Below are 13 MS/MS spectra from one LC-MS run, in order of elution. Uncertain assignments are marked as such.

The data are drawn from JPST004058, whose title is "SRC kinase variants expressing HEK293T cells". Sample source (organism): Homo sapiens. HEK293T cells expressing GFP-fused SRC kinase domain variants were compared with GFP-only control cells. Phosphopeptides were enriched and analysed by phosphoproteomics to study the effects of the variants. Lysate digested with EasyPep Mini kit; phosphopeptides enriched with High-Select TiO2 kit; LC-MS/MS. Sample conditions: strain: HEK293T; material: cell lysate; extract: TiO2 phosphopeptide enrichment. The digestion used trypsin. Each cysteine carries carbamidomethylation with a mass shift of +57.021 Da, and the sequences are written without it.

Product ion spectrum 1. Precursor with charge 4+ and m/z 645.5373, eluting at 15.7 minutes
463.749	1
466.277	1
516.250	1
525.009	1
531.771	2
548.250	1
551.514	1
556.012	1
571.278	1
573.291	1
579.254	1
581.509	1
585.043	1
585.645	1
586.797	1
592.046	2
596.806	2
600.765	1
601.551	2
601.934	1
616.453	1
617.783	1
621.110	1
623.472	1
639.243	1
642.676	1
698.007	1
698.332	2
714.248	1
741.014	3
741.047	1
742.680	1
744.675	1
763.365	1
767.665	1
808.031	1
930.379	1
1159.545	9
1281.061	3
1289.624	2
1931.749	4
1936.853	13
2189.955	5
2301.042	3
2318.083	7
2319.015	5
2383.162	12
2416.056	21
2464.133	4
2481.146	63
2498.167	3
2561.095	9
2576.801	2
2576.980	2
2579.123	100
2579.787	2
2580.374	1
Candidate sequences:
#1 YPEPERPSS[Phospho]RAS[Phospho]HSSERPPPR (25%)
#2 YPEPERPS[Phospho]SRAS[Phospho]HSSERPPPR (15%)
#3 YPEPERPS[Phospho]S[Phospho]RASHSSERPPPR (15%)
#4 YPEPERPSS[Phospho]RASHSS[Phospho]ERPPPR (5%)
#5 something else (40%)
Localization is not certain.
Matched peaks, assuming the first:
466.277	y4
531.771	y9^2
2189.955	y18
548.250	y18^4
2319.015	y19
2416.056	y20
763.365	y13-98^2
2318.083	y20-98
1159.545	y20-98^2
930.379	b16-98^2
2579.123	precursor

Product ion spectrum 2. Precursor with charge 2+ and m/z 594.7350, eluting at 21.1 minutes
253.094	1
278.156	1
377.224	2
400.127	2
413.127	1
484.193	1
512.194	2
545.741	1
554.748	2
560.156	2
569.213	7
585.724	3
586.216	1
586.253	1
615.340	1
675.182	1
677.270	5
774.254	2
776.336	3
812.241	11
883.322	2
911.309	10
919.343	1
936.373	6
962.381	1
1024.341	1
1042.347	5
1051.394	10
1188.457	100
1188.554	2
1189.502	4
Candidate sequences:
#1 HDCVGY[Phospho]VMK (99%)
Share of listed intensity explained: 92%; Species: Homo sapiens
Matched peaks:
278.156	y2
377.224	y3
677.270	y5
776.336	y6
936.373	y7
1051.394	y8
253.094	b2
413.127	b3
512.194	b4
569.213	b5
812.241	b6
911.309	b7
1042.347	b8
919.343	y7-17
1024.341	b8-18
883.322	a7
545.741	precursor-98^2
585.724	precursor-18^2
586.216	precursor-17^2
1188.457	precursor
400.127	internal VGY[Phospho]
560.156	internal CVGY[Phospho]

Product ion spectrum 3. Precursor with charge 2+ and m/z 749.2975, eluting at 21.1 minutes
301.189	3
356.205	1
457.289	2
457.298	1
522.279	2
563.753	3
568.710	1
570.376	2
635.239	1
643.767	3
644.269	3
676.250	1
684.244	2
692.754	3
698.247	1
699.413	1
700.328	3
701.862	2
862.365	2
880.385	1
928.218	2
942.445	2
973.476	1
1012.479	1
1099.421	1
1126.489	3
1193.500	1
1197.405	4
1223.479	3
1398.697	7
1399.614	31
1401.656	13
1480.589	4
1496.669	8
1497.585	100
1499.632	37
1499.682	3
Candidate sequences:
#1 LCDS[Phospho]Y[Phospho]EIRPGK (90%)
Share of listed intensity explained: 52%; Species: Homo sapiens
Matched peaks:
301.189	y3
457.289	y4
570.376	y5
699.413	y6
942.445	y7
692.754	y10^2
928.218	b6
1197.405	b8
676.250	b10^2
1126.489	y9-98
563.753	y9-98^2
643.767	y10-98^2
684.244	y10-17^2
1099.421	b8-98
1497.585	precursor
644.269	y10-98^2 iso1

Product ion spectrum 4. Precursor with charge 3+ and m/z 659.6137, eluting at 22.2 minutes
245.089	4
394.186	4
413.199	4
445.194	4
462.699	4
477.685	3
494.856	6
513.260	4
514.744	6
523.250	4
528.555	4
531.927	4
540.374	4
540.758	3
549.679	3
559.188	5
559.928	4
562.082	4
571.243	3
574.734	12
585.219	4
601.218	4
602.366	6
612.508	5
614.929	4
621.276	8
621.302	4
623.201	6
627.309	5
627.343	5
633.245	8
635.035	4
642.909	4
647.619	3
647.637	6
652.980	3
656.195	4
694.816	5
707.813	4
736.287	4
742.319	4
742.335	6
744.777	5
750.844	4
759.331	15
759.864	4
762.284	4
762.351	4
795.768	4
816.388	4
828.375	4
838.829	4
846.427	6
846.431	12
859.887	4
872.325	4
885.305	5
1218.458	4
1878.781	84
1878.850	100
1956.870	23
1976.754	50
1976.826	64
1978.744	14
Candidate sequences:
#1 RYEDDGIS[Phospho]DDEIEGKR (90%)
Share of listed intensity explained: 18%; Species: Homo sapiens
Matched peaks:
602.366	y5
846.431	y7
621.276	y10^2
736.287	b6
744.777	b12^2
574.734	b10-98^2
1976.826	precursor

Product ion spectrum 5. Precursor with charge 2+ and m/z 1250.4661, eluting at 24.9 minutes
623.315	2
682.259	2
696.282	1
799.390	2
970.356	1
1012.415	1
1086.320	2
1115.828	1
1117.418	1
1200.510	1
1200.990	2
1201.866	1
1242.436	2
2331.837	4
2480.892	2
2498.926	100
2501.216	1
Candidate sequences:
#1 APPGDEEGFDYNEEERY[Phospho]DCK (30%)
#2 APPGDEEGFDY[Phospho]NEEERYDCK (30%)
#3 something else (40%)
Localization is not certain.
Matched peaks, assuming the first:
2331.837	y18
696.282	b7

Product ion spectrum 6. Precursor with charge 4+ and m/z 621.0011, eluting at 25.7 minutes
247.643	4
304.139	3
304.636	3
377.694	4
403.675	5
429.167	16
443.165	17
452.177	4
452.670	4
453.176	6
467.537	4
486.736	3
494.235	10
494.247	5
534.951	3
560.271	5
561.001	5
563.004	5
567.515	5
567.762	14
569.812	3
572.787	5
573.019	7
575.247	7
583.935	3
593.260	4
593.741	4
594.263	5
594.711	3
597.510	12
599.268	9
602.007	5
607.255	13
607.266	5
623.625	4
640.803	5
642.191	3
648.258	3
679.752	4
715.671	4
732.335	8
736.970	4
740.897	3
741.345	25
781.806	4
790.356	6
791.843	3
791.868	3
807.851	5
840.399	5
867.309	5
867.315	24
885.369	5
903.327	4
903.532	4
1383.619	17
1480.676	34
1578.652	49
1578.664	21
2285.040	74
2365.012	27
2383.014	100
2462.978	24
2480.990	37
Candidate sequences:
#1 ERDHS[Phospho]PTPSVFNS[Phospho]DEERYR (80%)
#2 ERDHSPT[Phospho]PSVFNS[Phospho]DEERYR (5%)
Localization is not certain.
Species: Homo sapiens
Matched peaks, assuming the first:
247.643	y3^2
648.258	y9^2
1578.664	y12
903.327	b7
452.177	b7^2
593.741	b10^2
599.268	y9-98^2
1383.619	y11-98
1480.676	y12-98
607.255	b5-98
443.165	b7-18^2
2480.990	precursor

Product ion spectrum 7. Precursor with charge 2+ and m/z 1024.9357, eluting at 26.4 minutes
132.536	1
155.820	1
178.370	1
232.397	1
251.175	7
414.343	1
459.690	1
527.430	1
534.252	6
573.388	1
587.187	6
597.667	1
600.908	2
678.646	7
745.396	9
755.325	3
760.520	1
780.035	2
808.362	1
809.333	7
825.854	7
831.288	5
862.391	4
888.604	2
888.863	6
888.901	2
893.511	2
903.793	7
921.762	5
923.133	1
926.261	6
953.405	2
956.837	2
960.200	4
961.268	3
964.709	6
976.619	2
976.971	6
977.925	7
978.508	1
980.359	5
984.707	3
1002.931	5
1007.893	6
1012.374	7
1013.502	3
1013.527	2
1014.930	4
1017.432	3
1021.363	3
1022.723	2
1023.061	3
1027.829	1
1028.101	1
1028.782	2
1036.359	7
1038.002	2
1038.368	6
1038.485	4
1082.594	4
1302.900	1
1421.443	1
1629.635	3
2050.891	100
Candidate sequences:
#1 HITSEADS[Phospho]DPGNPVELCK (50%)
#2 HITS[Phospho]EADSDPGNPVELCK (10%)
#3 something else (40%)
Localization is not certain.
Matched peaks, assuming the first:
745.396	y6
1013.502	y9
1036.359	b9
1629.635	b15

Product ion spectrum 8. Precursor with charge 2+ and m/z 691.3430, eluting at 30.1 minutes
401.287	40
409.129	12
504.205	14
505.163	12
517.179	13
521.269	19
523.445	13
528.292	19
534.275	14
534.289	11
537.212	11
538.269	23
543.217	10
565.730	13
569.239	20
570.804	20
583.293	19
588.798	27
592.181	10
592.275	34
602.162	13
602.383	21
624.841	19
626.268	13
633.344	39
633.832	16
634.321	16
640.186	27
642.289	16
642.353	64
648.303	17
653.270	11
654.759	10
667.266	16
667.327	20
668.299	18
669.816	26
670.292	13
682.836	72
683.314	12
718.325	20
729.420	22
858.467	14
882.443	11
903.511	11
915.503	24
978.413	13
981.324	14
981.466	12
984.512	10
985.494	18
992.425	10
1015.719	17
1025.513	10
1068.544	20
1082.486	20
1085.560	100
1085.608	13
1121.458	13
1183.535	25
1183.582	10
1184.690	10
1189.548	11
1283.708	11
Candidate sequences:
#1 VVTS[Phospho]GEQEAILR (95%)
Share of listed intensity explained: 27%; Species: Homo sapiens
Matched peaks:
401.287	y3
729.420	y6
858.467	y7
1082.486	y9
1183.535	y10
592.275	y10^2
984.512	y9-98
1085.560	y10-98
1189.548	b11-18
642.353	precursor-98^2

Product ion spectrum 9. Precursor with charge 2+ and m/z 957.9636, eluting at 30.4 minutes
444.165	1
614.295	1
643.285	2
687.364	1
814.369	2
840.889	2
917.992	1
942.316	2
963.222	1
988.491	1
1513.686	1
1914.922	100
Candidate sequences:
#1 VTY[Phospho]VVIGDGRDEEIAAK (45%)
#2 VT[Phospho]YVVIGDGRDEEIAAK (10%)
#3 something else (45%)
Localization is not certain.
Matched peaks, assuming the first:
988.491	y9
1513.686	b13
840.889	b15-17^2
1914.922	precursor

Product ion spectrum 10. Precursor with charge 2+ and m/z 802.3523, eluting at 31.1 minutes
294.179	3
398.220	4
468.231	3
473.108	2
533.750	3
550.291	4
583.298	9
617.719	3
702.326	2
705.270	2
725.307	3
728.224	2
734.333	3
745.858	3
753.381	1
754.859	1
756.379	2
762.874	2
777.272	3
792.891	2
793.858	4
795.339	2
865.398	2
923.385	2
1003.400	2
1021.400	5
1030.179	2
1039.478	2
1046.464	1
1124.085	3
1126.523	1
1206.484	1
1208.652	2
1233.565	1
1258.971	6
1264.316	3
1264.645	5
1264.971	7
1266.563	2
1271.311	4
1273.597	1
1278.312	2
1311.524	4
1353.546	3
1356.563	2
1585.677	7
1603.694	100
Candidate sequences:
#1 HLFGQPNSAY[Phospho]DFK (80%)
#2 HLFGQPNS[Phospho]AYDFK (5%)
Localization is not certain.
Species: Homo sapiens
Matched peaks, assuming the first:
294.179	y2
1021.400	y8
1206.484	y10
1353.546	y11
398.220	b3
583.298	b5
705.270	y5-18
1003.400	y8-18
725.307	y12-17^2
1603.694	precursor

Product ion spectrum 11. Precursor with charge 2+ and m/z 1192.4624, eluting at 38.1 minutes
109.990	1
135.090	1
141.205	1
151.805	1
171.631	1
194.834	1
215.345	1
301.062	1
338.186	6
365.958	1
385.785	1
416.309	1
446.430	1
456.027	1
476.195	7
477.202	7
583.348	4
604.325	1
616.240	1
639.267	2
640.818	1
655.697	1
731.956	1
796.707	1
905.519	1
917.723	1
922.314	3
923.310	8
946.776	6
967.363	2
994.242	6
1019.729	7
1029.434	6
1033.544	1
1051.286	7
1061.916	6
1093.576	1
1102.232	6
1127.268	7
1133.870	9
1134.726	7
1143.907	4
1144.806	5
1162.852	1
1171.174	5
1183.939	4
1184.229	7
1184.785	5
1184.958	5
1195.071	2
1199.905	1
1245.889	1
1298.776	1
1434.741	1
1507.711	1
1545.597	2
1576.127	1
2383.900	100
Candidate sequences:
#1 NFTMDTESSVY[Phospho]NFEGEDYR (55%)
#2 NFTMDTESS[Phospho]VYNFEGEDYR (20%)
#3 NFTMDTES[Phospho]SVYNFEGEDYR (10%)
Localization is not certain.
Species: Homo sapiens
Matched peaks, assuming the first:
338.186	y2
639.267	y5
1029.434	y8
1545.597	y12
1061.916	y17^2
476.195	b4-18
1183.939	precursor-17^2

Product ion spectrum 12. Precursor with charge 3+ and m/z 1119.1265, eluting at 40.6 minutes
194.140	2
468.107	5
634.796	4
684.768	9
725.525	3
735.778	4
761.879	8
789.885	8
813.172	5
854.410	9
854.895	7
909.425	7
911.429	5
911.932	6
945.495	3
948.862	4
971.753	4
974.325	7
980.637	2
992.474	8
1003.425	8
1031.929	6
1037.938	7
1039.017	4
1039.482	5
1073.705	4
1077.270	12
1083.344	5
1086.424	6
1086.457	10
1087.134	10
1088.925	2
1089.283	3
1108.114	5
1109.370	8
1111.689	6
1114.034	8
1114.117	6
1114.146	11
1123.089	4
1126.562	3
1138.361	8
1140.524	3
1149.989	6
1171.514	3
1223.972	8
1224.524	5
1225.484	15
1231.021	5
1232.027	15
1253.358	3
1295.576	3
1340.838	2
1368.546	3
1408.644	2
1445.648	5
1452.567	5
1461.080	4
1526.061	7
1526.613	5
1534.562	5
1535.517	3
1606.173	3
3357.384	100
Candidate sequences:
#1 DIDHETVVEEQIIGENSPPDY[Phospho]SEY[Phospho]MTGK (30%)
#2 DIDHETVVEEQIIGENSPPDY[Phospho]SEYMT[Phospho]GK (20%)
#3 DIDHETVVEEQIIGENSPPDY[Phospho]S[Phospho]EYMTGK (10%)
#4 DIDHETVVEEQIIGENSPPDYSEY[Phospho]MT[Phospho]GK (10%)
#5 something else (30%)
Localization is not certain.
Matched peaks, assuming the first:
1138.361	y8
1223.972	y20^2
909.425	b8
1295.576	b11
1408.644	b12
789.885	b14^2
854.410	b15^2
911.429	b16^2
1231.021	b21^2
1086.424	y18-17^2
1086.457	precursor-98^3
911.932	b16^2 iso1

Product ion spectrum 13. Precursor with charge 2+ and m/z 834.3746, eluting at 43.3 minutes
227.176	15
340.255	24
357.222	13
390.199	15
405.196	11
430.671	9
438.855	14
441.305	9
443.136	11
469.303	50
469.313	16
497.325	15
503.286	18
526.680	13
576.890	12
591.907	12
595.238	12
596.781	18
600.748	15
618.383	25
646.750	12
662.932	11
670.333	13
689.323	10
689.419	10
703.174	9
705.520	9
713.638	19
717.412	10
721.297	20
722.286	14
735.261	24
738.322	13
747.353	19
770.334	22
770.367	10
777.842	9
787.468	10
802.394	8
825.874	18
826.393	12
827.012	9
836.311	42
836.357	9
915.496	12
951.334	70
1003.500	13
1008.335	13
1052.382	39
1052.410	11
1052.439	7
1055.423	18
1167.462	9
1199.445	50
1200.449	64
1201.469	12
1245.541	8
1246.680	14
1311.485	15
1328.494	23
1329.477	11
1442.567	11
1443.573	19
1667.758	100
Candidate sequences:
#1 LLLEFTDTSY[Phospho]EEK (99%)
Share of listed intensity explained: 47%; Species: Homo sapiens
Matched peaks:
405.196	y3
735.261	y5
836.311	y6
951.334	y7
1052.382	y8
1199.445	y9
1328.494	y10
721.297	y11^2
777.842	y12^2
227.176	b2
340.255	b3
469.303	b4
717.412	b6
1311.485	y10-17
915.496	b8-18
1245.541	b10-18
441.305	a4
689.419	a6
825.874	precursor-17^2
390.199	internal LEF
503.286	internal LLEF
1200.449	y9 iso1